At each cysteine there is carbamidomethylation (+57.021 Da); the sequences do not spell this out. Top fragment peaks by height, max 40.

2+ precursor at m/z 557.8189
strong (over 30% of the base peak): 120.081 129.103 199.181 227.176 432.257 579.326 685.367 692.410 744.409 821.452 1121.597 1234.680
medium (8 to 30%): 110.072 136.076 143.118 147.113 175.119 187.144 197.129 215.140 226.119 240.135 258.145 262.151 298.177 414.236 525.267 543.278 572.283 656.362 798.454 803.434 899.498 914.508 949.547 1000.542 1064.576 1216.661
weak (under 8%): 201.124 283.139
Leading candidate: LTTILAYYR selected as M+1 90%
Modified residues: none
Elemental formula: C53H84N12O14
Theoretical neutral mass: 1112.6230 Da
Matched intensity: 22%
Cleavages seen: 6 of 8
Stretches of unproven order: A6-Y8
Identified fragments: y1 at 175.12 | y4 at 572.28 | y5 at 685.37 | y6 at 798.45 | y7 at 899.50 | y8 at 1000.54 | b2 at 215.14 | b2-H2O at 197.13 | b3-H2O at 298.18 | a2 at 187.14 | imm Y at 136.08

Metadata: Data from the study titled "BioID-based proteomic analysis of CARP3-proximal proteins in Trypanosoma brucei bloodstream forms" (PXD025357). Origin (species): Trypanosoma brucei. The study asks which proteins lie close to the flagellar tip protein CARP3, which is needed for social motility and tsetse fly salivary gland colonization in Trypanosoma brucei. Experimental condition: material: cells; time: bloodstream form. Peptides were generated by digestion with trypsin. Analysis was carried out on Q Exactive. Processing: isotope clusters collapsed and converted to charge 1; other peaks left as measured.